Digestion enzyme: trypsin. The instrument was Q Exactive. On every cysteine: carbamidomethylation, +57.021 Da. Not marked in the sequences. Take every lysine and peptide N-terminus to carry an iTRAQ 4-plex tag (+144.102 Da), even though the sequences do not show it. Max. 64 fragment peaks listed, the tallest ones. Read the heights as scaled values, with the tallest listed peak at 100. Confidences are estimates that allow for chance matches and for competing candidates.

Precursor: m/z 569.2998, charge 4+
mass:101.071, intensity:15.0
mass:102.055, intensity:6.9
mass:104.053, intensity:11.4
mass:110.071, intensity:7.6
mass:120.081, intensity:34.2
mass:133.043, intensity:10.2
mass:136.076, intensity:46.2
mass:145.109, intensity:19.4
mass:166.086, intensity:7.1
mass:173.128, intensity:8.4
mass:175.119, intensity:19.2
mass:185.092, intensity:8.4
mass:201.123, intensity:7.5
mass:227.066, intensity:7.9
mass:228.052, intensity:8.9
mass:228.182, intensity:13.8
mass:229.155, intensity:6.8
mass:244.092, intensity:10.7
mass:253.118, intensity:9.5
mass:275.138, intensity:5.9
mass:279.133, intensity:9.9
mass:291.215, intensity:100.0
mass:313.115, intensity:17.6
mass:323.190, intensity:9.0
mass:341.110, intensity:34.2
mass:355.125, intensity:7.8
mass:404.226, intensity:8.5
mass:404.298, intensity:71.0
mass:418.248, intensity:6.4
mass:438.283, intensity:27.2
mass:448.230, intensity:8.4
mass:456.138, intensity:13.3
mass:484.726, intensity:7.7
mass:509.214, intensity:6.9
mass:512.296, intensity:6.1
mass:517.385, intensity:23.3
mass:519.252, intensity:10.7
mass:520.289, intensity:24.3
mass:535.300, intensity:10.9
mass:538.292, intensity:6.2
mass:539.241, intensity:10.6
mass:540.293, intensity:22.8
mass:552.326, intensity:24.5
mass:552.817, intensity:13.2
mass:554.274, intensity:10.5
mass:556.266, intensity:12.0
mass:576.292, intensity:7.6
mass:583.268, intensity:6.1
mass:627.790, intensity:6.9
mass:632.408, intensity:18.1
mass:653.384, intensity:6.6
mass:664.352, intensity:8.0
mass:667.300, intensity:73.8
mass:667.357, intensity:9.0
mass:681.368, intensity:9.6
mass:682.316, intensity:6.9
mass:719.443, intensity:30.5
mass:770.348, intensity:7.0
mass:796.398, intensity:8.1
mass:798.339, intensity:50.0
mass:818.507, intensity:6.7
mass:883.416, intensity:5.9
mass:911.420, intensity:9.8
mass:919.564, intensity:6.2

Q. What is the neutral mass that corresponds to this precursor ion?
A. 2273.170 Da; that is (m/z − 1.00728) times 4.

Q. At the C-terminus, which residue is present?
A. Lysine, i.e. K.

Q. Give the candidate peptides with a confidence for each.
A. SFCQMLGSQATTVSDILK
Reliability: almost certain

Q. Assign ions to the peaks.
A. y1 291.215; y2 404.298; y3 517.385; y4 632.408; y5 719.443; y6 818.507; y7 919.564; b3 539.241; b4 667.300; b5 798.339; b6 911.420; a5 770.348; int(TV-CO) 173.128; int(TV) 201.123; Imm-Q 101.071; Imm-M 104.053; Imm-F 120.081; Imm-C(cam) 133.043; cleaved tag 145.109

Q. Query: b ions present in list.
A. b3, b4, b5 and b6.

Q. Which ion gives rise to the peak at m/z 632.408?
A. m/z 632.408, ion y4, the last 4 residues (DILK), charge 1+.